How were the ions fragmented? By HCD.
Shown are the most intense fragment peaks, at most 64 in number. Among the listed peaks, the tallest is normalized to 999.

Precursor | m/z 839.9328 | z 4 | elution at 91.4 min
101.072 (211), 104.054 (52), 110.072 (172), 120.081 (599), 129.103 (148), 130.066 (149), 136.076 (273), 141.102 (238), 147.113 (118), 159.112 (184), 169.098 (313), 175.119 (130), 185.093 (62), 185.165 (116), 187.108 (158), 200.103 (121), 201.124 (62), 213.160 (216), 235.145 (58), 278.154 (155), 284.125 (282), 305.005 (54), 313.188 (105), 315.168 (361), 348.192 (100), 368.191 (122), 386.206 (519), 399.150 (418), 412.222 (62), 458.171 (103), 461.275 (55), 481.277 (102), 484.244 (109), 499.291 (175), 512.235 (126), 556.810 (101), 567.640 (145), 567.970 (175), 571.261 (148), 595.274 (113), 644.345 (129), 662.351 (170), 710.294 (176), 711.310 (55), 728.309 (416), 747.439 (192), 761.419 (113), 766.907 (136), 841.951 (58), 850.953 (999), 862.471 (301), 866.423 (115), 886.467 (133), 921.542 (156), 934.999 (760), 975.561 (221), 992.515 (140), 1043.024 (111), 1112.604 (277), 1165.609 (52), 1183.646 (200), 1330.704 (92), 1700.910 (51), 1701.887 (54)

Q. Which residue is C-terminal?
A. R = arginine.

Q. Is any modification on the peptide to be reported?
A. No, none to report.

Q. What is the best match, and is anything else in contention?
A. SVQAIYVPADDLTDPAPATTFAHLDATTVLSR 99%

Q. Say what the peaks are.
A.
y1+ 175.119
y7+ 747.439
y8+ 862.471
y9+ 975.561
y10+ 1112.604
y10++ 556.810
y11+ 1183.646
y12+ 1330.704
y14++ 766.907
y16+ 1700.910
y16++ 850.953
y16+++ 567.640
y17++ 886.467
y18++ 934.999
y19++ 992.515
y20++ 1043.024
b2+ 187.108
b3+ 315.168
b4+ 386.206
b5+ 499.291
b6+ 662.351
b7+ 761.419
y16-H2O++ 841.951
b2-H2O+ 169.098
b4-H2O+ 368.191
b5-H2O+ 481.277
b6-H2O+ 644.345
a2+ 159.112
int. VL-CO 185.165
int. QA 200.103
int. TV 201.124
int. VL 213.160
int. PAD 284.125
int. QAI 313.188
int. AIY 348.192
int. PADD 399.150
int. PADDL 512.235
immonium Q 101.072
immonium H 110.072
immonium F 120.081
immonium Y 136.076
y16+++ isotope 567.970